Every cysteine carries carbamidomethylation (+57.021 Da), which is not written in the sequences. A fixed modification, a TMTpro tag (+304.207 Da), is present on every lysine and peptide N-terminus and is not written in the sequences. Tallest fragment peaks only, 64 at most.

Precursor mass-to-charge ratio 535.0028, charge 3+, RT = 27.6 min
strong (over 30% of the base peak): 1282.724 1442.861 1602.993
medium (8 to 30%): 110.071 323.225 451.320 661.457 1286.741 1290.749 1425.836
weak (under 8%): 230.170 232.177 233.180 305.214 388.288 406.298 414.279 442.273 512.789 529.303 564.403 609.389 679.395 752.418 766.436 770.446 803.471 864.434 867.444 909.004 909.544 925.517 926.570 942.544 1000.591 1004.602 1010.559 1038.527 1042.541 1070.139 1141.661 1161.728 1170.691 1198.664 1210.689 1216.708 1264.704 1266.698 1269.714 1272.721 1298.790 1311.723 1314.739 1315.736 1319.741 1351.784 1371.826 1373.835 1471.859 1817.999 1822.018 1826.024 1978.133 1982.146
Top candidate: HSLSGRPLK (high)
Chemical formula: C59[13C]14H125N17[15N]4O18
Share of listed intensity explained: 23%
Bond coverage: 5 of 8
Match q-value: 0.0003
Source protein: Heterogeneous nuclear ribonucleoprotein M (Hnrnpm, Q62826)
Taxon: Rattus norvegicus
Order not shown by the fragments: L3-R6
Marked peaks: 451.320 = y1; 564.403 = y2; 661.457 = y3; 1161.728 = y8; 442.273 = b1; 529.303 = b2; 942.544 = b6; 925.517 = b6-NH3; 414.279 = a1; 1602.993 = prec; 110.071 = immonium H; 305.214 = whole tag

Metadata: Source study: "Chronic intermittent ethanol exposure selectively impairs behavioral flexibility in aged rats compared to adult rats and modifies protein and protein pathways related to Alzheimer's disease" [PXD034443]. Sample: Rattus norvegicus. Conditions of this sample: material: hippocampus; time: aged (70 weeks old at start); tmt mix: ethanol gavage and water gavage rats; fraction: 15. Peptides were generated by digestion with trypsin. Acquisition was done on Q Exactive HF.